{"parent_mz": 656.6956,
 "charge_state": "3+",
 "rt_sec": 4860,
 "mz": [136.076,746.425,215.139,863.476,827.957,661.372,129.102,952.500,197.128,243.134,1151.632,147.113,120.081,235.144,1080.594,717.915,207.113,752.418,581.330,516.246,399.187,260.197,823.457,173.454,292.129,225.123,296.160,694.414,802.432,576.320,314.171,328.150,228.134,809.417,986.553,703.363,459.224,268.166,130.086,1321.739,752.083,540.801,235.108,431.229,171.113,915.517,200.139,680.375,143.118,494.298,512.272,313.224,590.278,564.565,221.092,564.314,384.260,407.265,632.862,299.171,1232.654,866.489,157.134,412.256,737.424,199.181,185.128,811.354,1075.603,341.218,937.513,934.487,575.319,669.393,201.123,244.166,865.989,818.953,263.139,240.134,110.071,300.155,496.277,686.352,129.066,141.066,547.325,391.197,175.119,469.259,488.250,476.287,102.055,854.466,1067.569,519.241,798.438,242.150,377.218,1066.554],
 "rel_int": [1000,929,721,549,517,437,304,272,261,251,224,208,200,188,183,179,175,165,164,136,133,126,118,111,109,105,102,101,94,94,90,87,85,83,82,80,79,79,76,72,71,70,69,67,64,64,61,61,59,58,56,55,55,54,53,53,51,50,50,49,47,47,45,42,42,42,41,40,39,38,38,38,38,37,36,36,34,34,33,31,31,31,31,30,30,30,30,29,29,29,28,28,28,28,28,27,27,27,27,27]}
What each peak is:
mz,ion
147.113,y1
260.197,y2
407.265,y3
494.298,y4
581.330,y5
694.414,y6
823.457,y7
952.500,y8
1080.594,y9
540.801,y9(2+)
1151.632,y10
576.320,y10(2+)
632.862,y11(2+)
1321.739,y12
661.372,y12(2+)
717.915,y13(2+)
746.425,y14(2+)
827.957,y15(2+)
863.476,y16(2+)
243.134,b2
314.171,b3
129.102,y1-H2O
130.086,y1-NH3
476.287,y4-H2O
934.487,y8-H2O
737.424,y14-H2O(2+)
818.953,y15-H2O(2+)
854.466,y16-H2O(2+)
225.123,b2-H2O
296.160,b3-H2O
459.224,b4-H2O
516.246,b5-H2O
686.352,b7-H2O
564.314,b11-H2O(2+)
102.055,a1
215.139,a2
143.118,int GL-CO
157.134,int LA-CO
171.113,int GL
185.128,int LA
200.139,int AK
201.123,int IS
207.113,int AY-CO
221.092,int YG
228.134,int GLG
235.108,int AY
242.150,int GLA
292.129,int AYG
313.224,int LAK
341.218,int GLGL
391.197,int YGLG
120.081,F immonium
136.076,Y immonium
Candidate peptides:
1. ELAYGLGLAKEEISSFIK (high, 99%)
PTMs: none
Error: +1.7 ppm
Backbone bonds with an ion: 16 of 17
Species: Sulfurospirillum multivorans

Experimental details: Species in the dataset: Sulfurospirillum multivorans and Sulfurospirillum cavolei NBRC 109482. Digestion of the proteins employed trypsin. Which instrument and fragmentation? Orbitrap Fusion and HCD.